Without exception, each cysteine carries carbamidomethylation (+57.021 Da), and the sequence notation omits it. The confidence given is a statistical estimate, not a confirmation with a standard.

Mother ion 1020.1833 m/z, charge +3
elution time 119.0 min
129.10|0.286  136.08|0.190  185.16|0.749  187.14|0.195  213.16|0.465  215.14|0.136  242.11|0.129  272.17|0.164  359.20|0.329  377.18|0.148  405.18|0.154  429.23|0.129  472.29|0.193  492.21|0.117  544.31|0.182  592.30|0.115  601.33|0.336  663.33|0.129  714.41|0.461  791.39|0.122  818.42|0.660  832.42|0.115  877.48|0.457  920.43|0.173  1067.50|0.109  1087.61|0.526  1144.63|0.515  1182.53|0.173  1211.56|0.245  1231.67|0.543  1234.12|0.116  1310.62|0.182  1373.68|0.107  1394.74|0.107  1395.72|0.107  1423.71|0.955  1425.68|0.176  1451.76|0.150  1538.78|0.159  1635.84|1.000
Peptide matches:
1. VITDYAQEFDKIPSGYSGPLYLEISPR - 0.99
Modified residues: none
Formula: C141H212N32O44
Theoretical neutral mass: 3057.5335 Da
Matched intensity: 90%
Order not fixed by the main ion series: V1-I2, T3-D4, P19-L20, P26-R27
Assignments: 272.17 -> y2+ | 359.20 -> y3+ | 472.29 -> y4+ | 601.33 -> y5+ | 714.41 -> y6+ | 877.48 -> y7+ | 1087.61 -> y9+ | 544.31 -> y9++ | 1144.63 -> y10+ | 1231.67 -> y11+ | 1394.74 -> y12+ | 1451.76 -> y13+ | 1538.78 -> y14+ | 1635.84 -> y15+ | 818.42 -> y15++ | 1234.12 -> y22++ | 213.16 -> b2+ | 429.23 -> b4+ | 592.30 -> b5+ | 663.33 -> b6+ | 791.39 -> b7+ | 920.43 -> b8+ | 1067.50 -> b9+ | 1182.53 -> b10+ | 1310.62 -> b11+ | 1423.71 -> b12+ | 185.16 -> a2+ | 1395.72 -> a12+ | 187.14 -> internal IT-CO | 215.14 -> internal IT | 242.11 -> internal PSG | 405.18 -> internal QEF | 492.21 -> internal YAQE | 136.08 -> Y immonium

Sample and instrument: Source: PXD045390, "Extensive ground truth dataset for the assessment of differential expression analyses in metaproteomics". Proteolysis was carried out with trypsin. Setup: Orbitrap Exploris 480, HCD.